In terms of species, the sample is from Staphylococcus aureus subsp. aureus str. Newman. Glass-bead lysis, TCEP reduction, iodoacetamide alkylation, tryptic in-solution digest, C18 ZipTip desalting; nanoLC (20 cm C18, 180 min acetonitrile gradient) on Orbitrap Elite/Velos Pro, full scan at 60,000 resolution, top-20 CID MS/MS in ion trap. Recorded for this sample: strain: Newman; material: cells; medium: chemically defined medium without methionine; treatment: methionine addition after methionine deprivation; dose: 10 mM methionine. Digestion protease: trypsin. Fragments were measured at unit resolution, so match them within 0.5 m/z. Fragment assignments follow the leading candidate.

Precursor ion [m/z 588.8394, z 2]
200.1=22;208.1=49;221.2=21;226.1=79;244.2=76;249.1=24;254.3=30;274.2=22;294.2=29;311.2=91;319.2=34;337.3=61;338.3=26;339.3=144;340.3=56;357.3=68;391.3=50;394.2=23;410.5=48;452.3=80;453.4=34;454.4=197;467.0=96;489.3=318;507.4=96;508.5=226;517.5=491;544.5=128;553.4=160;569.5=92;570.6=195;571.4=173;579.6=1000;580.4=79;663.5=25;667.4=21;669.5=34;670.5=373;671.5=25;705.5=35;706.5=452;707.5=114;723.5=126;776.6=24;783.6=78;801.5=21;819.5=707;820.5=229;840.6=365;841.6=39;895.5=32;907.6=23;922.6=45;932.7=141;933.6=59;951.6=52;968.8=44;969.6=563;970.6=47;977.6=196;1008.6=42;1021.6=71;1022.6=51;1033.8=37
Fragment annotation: 454.4 = y4 | 569.5 = y5 | 670.5 = y6 | 783.6 = y7 | 840.6 = y8 | 969.6 = y9 | 553.4 = y10^2+ | 208.1 = b2 | 337.3 = b3 | 394.2 = b4 | 507.4 = b5 | 723.5 = b7 | 951.6 = y9-H2O | 544.5 = y10-H2O^2+ | 705.5 = b7-H2O | 706.5 = b7-NH3 | 579.6 = precursor-H2O^2+ | 671.5 = y6 13C | 707.5 = b7-NH3 13C | 841.6 = y8 13C | 970.6 = y9 13C
Putative peptide: AK(+8)EGITDGLVR(+10) (prob. 99%)
Mods: a heavy SILAC label on K2 and a heavy SILAC label on R11; Theoretical neutral mass: 1175.6629 Da; Mass error: +1.1 ppm; Explained intensity: 49%; From protein: Cystathionine gamma-synthase (metB, A0A0H3K724); Location: 348-358; Order not fixed by the main ion series: G8-R11